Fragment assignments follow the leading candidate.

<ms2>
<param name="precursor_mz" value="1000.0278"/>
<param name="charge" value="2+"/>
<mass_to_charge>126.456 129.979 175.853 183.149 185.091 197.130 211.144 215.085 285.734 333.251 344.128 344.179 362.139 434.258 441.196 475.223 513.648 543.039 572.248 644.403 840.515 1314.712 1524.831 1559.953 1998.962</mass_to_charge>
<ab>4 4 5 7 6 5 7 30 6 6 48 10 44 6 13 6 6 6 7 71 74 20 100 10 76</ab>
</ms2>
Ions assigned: {"y4": 434.258, "y6 +PL": 644.403, "y8 +PV": 840.515, "y12": 1314.712, "y14 +PL": 1524.831, "b3 +MTE": 362.139, "b4 +I": 475.223, "b2-18": 215.085, "b3-18": 344.128, "IP-28 internal": 183.149, "PV internal": 197.130, "IP internal": 211.144, "PLDD internal": 441.196}
ID: MTEIPLDDMLPVPLSSIK - fairly confident
Backbone bonds with an ion: 6 of 17; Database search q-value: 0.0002; Order taken from the database: M1-E3, P5-L6, D7-L10, P11-V12, P13-L14, S15-K18

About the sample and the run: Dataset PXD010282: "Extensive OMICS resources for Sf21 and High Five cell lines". Species in the dataset: Spodoptera frugiperda and Trichoplusia ni. The sample: strain: High Five; material: cells; extract: tryptic peptides, high pH reversed-phase prefractionated; method: MaxQuant Andromeda peak list, HCD FTMS. Cleaved with trypsin. Fragment peaks have been charge-reduced to 1+ wherever their charge could be determined.